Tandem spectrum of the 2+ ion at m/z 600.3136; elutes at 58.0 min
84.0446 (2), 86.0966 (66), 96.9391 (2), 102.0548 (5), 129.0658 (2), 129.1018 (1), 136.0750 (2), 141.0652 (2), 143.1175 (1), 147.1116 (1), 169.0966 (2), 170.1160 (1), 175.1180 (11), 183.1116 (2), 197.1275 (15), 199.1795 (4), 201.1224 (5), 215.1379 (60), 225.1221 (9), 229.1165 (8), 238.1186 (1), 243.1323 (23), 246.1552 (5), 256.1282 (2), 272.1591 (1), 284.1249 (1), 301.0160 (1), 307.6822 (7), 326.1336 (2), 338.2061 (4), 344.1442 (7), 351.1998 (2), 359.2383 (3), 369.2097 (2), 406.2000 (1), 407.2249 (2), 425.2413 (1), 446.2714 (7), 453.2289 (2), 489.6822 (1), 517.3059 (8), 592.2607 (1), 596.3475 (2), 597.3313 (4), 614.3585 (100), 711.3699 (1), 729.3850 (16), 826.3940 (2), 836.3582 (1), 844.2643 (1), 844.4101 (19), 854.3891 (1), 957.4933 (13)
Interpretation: ELLDDPASLAR [firm, 99%]
Elemental formula: C51H86N14O19; Calculated mass: 1198.6194 Da; Precursor mass error: -5.6 ppm; Matched intensity: 89%; Bonds covered: 9 of 10; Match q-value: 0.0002; Protein match: Putative polysaccharide biosynthesis protein EpsC (epsC, A0A0K2GFY8); Position in protein: 261-271; Species: Nitrospira moscoviensis; Precursor neutral mass: 1198.613 Da
Labelled peaks:
84.04	immonium E-H2O
86.10	immonium L/I
102.05	a1
169.10	int(PA)
175.12	y1
183.11	int(SL-H2O)
201.12	int(SL)
215.14	a2
225.12	b2-H2O
229.12	int(LD)
238.12	int(PAS-H2O)
243.13	b2
246.16	y2
256.13	int(PAS)
272.16	int(ASL)
284.12	int(DPA)
307.68	y6 2+
338.21	b3-H2O
344.14	int(LDD)
359.24	y3
369.21	int(PASL)
446.27	y4
453.23	b4-H2O
517.31	y5
596.35	y6-H2O
597.33	y6-NH3
614.36	y6
711.37	y7-H2O
729.39	y7
826.39	y8-H2O
844.41	y8
957.49	y9

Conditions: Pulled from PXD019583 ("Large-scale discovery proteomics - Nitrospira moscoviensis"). This sample is of Nitrospira moscoviensis origin. Recorded for this sample: run type: fraction series; strain: M-1; genome: NZ_CP011801.1; material: cells; medium: NOB mineral salts medium with nitrite; setting: membrane bioreactor, steady state; extract: soluble protein fraction, high pH reversed-phase fractionated; fraction: high pH fraction 2. Enzyme: trypsin. Recorded on Q Exactive.